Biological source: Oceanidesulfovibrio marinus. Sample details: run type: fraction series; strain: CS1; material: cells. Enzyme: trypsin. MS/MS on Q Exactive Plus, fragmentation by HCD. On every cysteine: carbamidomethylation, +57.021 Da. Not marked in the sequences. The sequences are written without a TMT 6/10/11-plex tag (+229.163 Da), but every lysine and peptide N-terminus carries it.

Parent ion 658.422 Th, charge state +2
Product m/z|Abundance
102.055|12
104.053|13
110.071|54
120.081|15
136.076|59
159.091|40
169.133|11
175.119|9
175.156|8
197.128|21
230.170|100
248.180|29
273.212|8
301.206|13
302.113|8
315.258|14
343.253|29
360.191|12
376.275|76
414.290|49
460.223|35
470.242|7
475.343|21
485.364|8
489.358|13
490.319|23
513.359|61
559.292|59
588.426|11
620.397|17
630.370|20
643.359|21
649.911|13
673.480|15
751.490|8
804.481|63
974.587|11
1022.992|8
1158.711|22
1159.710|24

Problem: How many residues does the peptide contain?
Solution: It contains 8 residues.

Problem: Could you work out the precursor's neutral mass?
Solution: 1314.829 Da, the result of (m/z minus 1.00728) times 2.

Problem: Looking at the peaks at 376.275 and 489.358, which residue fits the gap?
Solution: The spacing of 113.083 matches leucine or isoleucine (L/I), whose residue mass is 113.084.

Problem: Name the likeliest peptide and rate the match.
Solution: ANLDALLK
Conf.: 95%

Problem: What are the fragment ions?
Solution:
230.170 tag ion
273.212 a(1)
301.206 b(1)
376.275 y(1)
489.358 y(2)
643.359 b(4)
649.911 prec-NH3++
673.480 y(4)

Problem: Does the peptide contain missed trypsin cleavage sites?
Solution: No, none.